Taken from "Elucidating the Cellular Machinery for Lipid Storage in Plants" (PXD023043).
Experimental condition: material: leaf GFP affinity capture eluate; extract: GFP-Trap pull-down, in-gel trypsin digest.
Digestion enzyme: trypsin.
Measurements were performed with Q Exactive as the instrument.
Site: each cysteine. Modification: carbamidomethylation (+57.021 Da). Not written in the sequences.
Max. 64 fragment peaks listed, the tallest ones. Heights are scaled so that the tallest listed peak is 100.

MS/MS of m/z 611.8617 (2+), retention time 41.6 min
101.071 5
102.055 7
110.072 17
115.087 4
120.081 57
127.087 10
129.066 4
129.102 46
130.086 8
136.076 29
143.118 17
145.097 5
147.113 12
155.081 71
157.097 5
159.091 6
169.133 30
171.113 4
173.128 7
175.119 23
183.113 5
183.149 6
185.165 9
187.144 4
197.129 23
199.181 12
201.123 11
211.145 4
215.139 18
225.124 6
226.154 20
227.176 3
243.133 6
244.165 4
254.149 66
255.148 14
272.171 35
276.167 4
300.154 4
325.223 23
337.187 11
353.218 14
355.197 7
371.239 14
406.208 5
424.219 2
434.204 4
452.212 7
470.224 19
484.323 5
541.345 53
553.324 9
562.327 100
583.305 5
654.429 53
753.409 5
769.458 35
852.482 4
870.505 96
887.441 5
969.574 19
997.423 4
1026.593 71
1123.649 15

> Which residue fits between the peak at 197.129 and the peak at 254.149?
The separation is 57.020, consistent with glycine (G) at residue mass 57.021.

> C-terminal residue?
Arginine (R)

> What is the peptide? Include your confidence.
{"VPGVTDLGLVPR": "99%"}

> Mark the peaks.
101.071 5 none
102.055 7 none
110.072 17 none
115.087 4 none
120.081 57 none
127.087 10 internal PG-CO
129.066 4 none
129.102 46 internal GV-CO
130.086 8 none
136.076 29 none
143.118 17 internal LG-CO
145.097 5 none
147.113 12 none
155.081 71 internal PG
157.097 5 internal GV
159.091 6 none
169.133 30 a2
171.113 4 internal LG
173.128 7 internal VT-CO
175.119 23 y1
183.113 5 internal VT-H2O
183.149 6 none
185.165 9 none
187.144 4 none
197.129 23 b2
199.181 12 none
201.123 11 internal VT
211.145 4 none
215.139 18 none
225.124 6 none
226.154 20 a3
227.176 3 none
243.133 6 none
244.165 4 none
254.149 66 b3
255.148 14 y2-NH3
272.171 35 y2
276.167 4 none
300.154 4 none
325.223 23 a4
337.187 11 none
353.218 14 b4
355.197 7 internal PGVT
371.239 14 y3
406.208 5 none
424.219 2 none
434.204 4 none
452.212 7 none
470.224 19 internal PGVTD
484.323 5 y4
541.345 53 y5
553.324 9 y11-H2O^2+
562.327 100 y11^2+
583.305 5 internal PGVTDL
654.429 53 y6
753.409 5 none
769.458 35 y7
852.482 4 b9
870.505 96 y8
887.441 5 none
969.574 19 y9
997.423 4 none
1026.593 71 y10
1123.649 15 y11

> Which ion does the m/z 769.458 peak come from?
The ion y7 gives the peak at m/z 769.458; it corresponds to the last 7 residues (DLGLVPR), charge 1+.

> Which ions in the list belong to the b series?
b2, b3, b4 and b9.